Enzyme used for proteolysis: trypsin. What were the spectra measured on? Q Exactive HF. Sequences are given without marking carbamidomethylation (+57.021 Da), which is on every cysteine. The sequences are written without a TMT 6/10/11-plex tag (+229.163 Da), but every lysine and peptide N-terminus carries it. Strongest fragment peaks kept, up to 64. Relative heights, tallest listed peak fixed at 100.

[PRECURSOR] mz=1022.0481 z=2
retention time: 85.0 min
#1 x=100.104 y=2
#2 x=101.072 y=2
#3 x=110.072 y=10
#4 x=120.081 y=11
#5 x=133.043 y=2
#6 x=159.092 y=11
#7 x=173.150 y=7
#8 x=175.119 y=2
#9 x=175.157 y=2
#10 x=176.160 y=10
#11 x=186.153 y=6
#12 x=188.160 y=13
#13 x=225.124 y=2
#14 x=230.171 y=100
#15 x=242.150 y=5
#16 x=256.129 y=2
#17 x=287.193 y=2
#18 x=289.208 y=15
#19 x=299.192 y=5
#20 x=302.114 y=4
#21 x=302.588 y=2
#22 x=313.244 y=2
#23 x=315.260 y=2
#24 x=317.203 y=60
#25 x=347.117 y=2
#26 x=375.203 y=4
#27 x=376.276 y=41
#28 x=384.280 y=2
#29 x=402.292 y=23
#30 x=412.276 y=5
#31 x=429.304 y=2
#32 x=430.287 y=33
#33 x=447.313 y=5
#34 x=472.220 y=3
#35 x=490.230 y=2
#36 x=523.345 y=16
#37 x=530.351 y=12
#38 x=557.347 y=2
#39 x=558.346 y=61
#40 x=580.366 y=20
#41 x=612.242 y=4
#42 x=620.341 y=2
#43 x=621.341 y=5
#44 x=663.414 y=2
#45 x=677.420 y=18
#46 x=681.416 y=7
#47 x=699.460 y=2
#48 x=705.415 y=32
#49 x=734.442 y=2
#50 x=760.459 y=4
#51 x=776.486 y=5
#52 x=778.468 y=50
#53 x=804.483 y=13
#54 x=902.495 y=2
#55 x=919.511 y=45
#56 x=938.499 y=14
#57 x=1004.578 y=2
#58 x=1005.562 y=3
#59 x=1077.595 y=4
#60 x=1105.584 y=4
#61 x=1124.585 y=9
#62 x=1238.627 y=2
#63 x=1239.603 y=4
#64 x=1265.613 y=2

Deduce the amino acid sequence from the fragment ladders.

The precursor is at m/z 1022.0481, its charge is 2+, and its neutral mass is 2042.082 Da.

y ions: C-terminus first, starting mass water plus a proton (19.018):
y1 376.276: +357.258 = K(+229.16)
y2 523.345: +147.069 = F
y3 580.366: +57.021 = G
y4 681.416: +101.050 = T
y5 778.468: +97.052 = P
y6 938.499: +160.031 = C(+57.02)
y7 1124.585: +186.086 = W
y8 1239.603: +115.018 = D
From the end of the y ladder to the whole peptide (MH+): 803.49 = a gap (residues unknown)

b series, N-terminal residue first, counted from a proton (1.007):
b1 317.203: +316.196 = S with the terminal +229.16
b2 430.287: +113.084 = L/I
b3 558.346: +128.059 = Q
b4 705.415: +147.069 = F
b5 804.483: +99.068 = V
b6 919.511: +115.028 = D
b7 1105.584: +186.073 = W
b8 1265.613: +160.029 = C(+57.02)

With a calculated mass of 2042.070 Da, SIQFVDWCPTGFK is the matched peptide. Telling L from I takes more than these masses.

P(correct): 99%
Marked peaks:
- 376.276: y1 +K
- 523.345: y2 +F
- 580.366: y3 +G
- 681.416: y4 +T
- 778.468: y5 +P
- 938.499: y6 +C
- 1124.585: y7 +W
- 1239.603: y8 +D
- 317.203: b1 +S
- 430.287: b2 +I
- 558.346: b3 +Q
- 705.415: b4 +F
- 804.483: b5 +V
- 919.511: b6 +D
- 1105.584: b7 +W
- 1265.613: b8 +C
- 760.459: y5-H2O
- 412.276: b2-H2O
- 289.208: a1
- 402.292: a2
- 530.351: a3
- 677.420: a4
- 776.486: a5
- 1077.595: a7
- 242.150: IQ internal
- 256.129: PTG internal
- 302.114: DW internal
- 347.117: WC internal
- 375.203: QFV internal
- 490.230: QFVD internal
- 101.072: imm. Q
- 120.081: imm. F
- 133.043: imm. C(cam)
- 159.092: imm. W
- 230.171: intact tag